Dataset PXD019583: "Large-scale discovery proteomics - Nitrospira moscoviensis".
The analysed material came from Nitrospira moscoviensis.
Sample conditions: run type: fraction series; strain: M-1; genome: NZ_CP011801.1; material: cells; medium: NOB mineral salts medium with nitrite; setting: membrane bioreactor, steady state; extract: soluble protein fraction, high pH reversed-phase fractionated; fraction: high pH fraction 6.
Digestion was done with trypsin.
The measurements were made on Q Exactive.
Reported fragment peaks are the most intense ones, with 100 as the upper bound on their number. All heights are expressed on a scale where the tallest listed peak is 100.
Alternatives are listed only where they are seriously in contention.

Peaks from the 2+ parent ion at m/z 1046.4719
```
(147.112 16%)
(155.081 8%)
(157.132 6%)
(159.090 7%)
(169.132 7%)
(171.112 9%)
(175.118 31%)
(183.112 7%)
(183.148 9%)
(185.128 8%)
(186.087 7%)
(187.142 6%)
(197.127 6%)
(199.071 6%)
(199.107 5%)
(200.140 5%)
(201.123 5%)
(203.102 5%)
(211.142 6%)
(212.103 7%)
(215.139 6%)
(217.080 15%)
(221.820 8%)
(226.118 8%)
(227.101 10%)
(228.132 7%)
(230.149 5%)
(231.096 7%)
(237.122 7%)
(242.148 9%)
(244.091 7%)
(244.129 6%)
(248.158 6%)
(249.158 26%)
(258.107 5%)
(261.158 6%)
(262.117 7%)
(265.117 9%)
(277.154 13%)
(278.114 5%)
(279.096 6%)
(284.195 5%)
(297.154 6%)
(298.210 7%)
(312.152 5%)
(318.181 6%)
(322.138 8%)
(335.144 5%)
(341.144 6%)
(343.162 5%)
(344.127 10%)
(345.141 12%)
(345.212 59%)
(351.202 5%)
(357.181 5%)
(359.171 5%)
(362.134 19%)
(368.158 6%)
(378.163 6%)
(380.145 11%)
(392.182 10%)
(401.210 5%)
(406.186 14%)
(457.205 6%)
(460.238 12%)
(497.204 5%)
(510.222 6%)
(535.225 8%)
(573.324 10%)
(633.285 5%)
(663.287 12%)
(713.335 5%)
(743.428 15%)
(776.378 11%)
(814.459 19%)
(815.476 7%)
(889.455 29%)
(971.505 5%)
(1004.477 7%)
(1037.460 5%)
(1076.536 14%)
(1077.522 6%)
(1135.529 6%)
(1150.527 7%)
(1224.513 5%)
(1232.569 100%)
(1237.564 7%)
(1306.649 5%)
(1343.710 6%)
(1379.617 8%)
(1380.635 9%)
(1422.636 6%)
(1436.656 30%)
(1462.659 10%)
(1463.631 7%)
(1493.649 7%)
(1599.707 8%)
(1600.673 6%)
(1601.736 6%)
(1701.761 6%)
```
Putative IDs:
1. LYDTYGFPMDLIQEAC(+57.02)R, high
Mods: carbamidomethylation on C16 | Chemical formula: C93H138N22O29S2 | Monoisotopic mass: 2090.9441 Da | Mass error: -7.1 ppm | Intensity explained: 37% | Backbone bonds with an ion: 14 of 16 | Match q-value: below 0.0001 | From protein: Alanine--tRNA ligase (alaS, A0A0K2GD80) | Observed mass: 2090.929 Da | Order not shown by the fragments: L1-Y2, G6-F7
Peaks accounted for:
175.118,y1+
335.144,y2+
406.186,y3+
535.225,y4+
663.287,y5+
776.378,y6+
889.455,y7+
1004.477,y8+
1135.529,y9+
1232.569,y10+
1436.656,y12+
1599.707,y13+
277.154,b2+
392.182,b3+
249.158,a2+
1037.460,p-H2O++
322.138,TYG internal
344.127,PMD internal
362.134,YDT-H2O internal
368.158,YGF internal
380.145,YDT internal